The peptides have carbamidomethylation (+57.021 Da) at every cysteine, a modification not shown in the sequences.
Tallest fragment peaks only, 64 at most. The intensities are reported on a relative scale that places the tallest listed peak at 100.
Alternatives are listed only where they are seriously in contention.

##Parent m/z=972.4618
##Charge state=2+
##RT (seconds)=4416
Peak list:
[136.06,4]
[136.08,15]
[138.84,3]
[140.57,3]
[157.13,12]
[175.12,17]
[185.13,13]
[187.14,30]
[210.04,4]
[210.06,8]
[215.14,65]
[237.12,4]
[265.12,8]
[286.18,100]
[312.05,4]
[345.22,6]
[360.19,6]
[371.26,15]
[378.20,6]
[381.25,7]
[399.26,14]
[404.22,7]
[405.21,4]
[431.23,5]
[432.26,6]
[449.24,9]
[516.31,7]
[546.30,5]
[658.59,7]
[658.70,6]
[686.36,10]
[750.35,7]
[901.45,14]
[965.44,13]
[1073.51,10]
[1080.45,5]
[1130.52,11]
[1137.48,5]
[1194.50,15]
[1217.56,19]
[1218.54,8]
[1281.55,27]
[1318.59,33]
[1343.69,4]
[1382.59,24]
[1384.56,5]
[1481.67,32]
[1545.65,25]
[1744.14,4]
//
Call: TLAIYTSGGDSQGM(ox)NSAVR
Match confidence: confident
Mods: oxidation on M14; Molecular formula: C79H130N24O31S; Calculated monoisotopic mass: 1942.9055 Da; Mass error: +1.8 ppm; From protein: ATP-dependent 6-phosphofructokinase 1 (pfk-1.1, Q9TZL8); Protein positions: 47-65; Taxon: Caenorhabditis elegans; Observed mass: 1942.909 Da; Order not fixed by the main ion series: T1-L2, G8-Q12, G13-M14, A17-V18
Annotated peaks:
175.12: y1
345.22: y3
432.26: y4
546.30: y5
750.35: y7
1194.50: y12
1281.55: y13
1382.59: y14
1545.65: y15
215.14: b2
286.18: b3
399.26: b4
686.36: y7-CH4SO
901.45: y9-CH4SO
1130.52: y12-CH4SO
1217.56: y13-CH4SO
1318.59: y14-CH4SO
1481.67: y15-CH4SO
381.25: b4-H2O
187.14: a2
371.26: a4
157.13: int(LA-CO)
185.13: int(LA)
237.12: int(YT-CO)
265.12: int(YT)
360.19: int(IYT-H2O)
378.20: int(IYT)
449.24: int(AIYT)
136.08: imm. Y

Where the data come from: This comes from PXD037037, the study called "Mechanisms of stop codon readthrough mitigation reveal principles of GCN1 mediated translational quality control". Species in the dataset: Caenorhabditis elegans and Homo sapiens. Protease used: trypsin. The instrument in this experiment was Q Exactive HF; ions were fragmented by HCD.